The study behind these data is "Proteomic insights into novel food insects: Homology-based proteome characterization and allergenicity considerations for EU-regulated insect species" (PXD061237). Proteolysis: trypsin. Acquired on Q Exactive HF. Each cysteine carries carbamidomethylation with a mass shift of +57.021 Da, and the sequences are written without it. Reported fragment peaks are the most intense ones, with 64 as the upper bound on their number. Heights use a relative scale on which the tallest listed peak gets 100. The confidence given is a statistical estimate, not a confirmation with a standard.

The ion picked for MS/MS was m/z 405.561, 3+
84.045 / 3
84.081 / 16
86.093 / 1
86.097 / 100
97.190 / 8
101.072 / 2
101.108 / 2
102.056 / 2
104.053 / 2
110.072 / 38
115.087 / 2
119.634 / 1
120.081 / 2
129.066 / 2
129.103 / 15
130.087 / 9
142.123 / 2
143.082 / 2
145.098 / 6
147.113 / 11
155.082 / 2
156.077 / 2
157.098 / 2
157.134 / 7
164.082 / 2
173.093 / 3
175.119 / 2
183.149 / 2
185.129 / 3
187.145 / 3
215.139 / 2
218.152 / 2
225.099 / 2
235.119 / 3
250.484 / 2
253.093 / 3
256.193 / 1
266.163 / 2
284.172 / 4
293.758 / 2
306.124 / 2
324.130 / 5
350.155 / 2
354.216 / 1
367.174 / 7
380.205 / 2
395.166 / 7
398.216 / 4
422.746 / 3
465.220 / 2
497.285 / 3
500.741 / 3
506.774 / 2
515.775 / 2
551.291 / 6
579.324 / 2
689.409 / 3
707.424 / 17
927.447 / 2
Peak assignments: 84.081: imm(K-NH3), 86.097: imm(L/I), 101.108: imm(K), 110.072: imm(H), 115.087: int AA-CO, 129.103: y1-H2O, 130.087: y1-NH3, 143.082: int AA, 147.113: y1, 157.098: int VG, 157.134: a2, 185.129: b2, 225.099: int DH-CO, 235.119: int HP, 253.093: int DH, 266.163: y2-H2O, 284.172: y2, 324.130: int ADH, 354.216: y7²⁺, 380.205: y4-H2O, 395.166: int AADH, 398.216: y4, 422.746: y8²⁺, 497.285: y5, 506.774: y10-H2O²⁺, 515.775: y10²⁺, 551.291: y11²⁺, 707.424: y7
Candidates, best first: {"LAADHPLVGGHK": 0.50, "IAADHPLVGGHK": 0.50}
The sequence fits with Ile and with Leu.
Measured neutral mass: 1213.661 Da